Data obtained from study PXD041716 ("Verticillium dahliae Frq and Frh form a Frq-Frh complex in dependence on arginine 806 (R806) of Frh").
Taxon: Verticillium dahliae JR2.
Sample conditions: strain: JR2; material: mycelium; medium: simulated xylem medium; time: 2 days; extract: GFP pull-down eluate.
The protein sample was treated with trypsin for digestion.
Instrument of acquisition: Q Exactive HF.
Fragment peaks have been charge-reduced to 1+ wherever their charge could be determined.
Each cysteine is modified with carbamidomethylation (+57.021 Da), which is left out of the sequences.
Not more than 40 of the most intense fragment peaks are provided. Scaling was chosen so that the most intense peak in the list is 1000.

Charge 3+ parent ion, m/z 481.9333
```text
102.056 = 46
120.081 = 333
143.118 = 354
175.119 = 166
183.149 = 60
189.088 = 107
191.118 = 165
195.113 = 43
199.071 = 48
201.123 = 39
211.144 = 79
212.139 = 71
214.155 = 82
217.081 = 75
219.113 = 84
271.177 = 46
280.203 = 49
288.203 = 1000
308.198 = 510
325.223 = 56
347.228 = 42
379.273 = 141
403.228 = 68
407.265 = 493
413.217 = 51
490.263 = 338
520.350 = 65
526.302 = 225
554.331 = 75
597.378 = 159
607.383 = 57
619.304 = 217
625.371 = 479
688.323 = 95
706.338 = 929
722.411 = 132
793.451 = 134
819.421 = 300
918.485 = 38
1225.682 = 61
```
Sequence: FAPPLVISESDLR
Match confidence: 99%
Could also be: none
Modified residues: none | Error: +0.8 ppm | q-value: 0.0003 | Protein's organism: Verticillium dahliae
Annotated peaks: 102.06 imm(E), 120.08 imm(F), 175.12 y1, 183.15 internal-PL-CO, 189.09 internal-SE-CO, 191.12 a2, 195.11 internal-PP, 199.07 internal-SE-H2O, 201.12 internal-IS, 211.14 internal-PL, 217.08 internal-SE, 219.11 b2, 271.18 y2-NH3, 288.20 y2, 308.20 internal-PPL, 403.23 y3, 407.27 internal-PPLV, 413.22 b4, 490.26 y4, 520.35 internal-PPLVI, 526.30 b5, 597.38 a6, 607.38 internal-PPLVIS, 619.30 y5, 625.37 b6, 688.32 y6-H2O, 706.34 y6, 819.42 y7, 918.49 y8, 1225.68 y11